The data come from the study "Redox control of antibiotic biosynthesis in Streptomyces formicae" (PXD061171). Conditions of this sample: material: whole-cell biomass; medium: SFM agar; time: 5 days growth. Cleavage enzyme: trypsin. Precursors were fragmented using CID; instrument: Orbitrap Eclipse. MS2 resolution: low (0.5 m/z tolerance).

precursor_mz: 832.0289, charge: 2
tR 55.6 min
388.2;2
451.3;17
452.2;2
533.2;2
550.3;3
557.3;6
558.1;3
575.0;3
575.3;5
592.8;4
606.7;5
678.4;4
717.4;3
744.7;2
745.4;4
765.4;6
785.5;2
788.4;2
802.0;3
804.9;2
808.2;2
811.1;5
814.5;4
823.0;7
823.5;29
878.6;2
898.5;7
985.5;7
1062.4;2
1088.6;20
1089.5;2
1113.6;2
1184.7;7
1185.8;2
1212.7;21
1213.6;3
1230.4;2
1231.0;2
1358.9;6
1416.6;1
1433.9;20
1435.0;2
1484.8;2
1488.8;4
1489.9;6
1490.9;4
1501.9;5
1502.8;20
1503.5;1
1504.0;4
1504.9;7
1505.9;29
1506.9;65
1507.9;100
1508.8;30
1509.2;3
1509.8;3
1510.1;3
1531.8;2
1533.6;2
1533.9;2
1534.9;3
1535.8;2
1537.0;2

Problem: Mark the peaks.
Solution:
m/z 451.3: y1+
m/z 452.2: y1+ iso1
m/z 550.3: y2+
m/z 557.3: b3-H2O+
m/z 575.3: b3+
m/z 678.4: y3+
m/z 765.4: y4+
m/z 785.5: b5+
m/z 823.0: parent-H2O++
m/z 898.5: b6+
m/z 985.5: b7+
m/z 1088.6: y7+
m/z 1089.5: y7+ iso1
m/z 1113.6: b8+
m/z 1184.7: a9+
m/z 1212.7: b9+
m/z 1213.6: b9+ iso1

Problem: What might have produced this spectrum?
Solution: (+304.21)-GGRPLLSQVK(+304.21)
Conf.: 99%